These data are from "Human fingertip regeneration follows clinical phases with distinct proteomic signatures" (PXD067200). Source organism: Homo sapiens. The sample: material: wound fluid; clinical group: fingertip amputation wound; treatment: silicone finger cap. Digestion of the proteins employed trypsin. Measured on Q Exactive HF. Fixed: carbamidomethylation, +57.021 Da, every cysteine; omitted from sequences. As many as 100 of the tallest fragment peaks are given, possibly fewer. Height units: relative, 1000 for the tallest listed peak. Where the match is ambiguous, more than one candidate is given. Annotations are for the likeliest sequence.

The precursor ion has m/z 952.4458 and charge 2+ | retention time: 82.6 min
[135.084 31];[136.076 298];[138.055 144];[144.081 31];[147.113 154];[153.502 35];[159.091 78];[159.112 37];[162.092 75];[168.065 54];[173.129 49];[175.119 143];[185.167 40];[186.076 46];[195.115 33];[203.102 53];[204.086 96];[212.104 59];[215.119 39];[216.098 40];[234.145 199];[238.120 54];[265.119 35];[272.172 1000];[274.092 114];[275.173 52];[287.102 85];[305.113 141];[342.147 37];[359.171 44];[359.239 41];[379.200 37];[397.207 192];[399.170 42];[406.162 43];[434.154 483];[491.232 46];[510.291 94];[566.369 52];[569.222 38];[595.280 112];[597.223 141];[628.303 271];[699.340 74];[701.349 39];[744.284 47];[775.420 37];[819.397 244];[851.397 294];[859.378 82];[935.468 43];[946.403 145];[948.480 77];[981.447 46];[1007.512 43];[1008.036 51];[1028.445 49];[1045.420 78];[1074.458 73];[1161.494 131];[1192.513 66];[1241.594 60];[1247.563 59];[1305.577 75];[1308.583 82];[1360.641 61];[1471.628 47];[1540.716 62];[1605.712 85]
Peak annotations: 147.113 [y1 +K], 234.145 [y2 +S], 510.291 [y4 +LY], 948.480 [y8], 1247.563 [y11 +DSD(-h2o)], 1360.641 [y12 +L], 851.397 [y15²⁺ +PPM(ox)], 203.102 [b2 +TT], 397.207 [b4 +PP], 859.378 [b8], 819.397 [y15-CH4SO²⁺], 379.200 [b4-H2O], 342.147 [int(PPM(ox))], 136.076 [Y immonium]
Ranking:
* TTPPM(ox)LDSD(-h2o)GSFFLYSK	45%
* TTPPM(ox)LD(-h2o)SDGSFFLYSK	30%
* TTPPM(ox)LDS(-h2o)DGSFFLYSK	10%
Observed mass: 1902.877 Da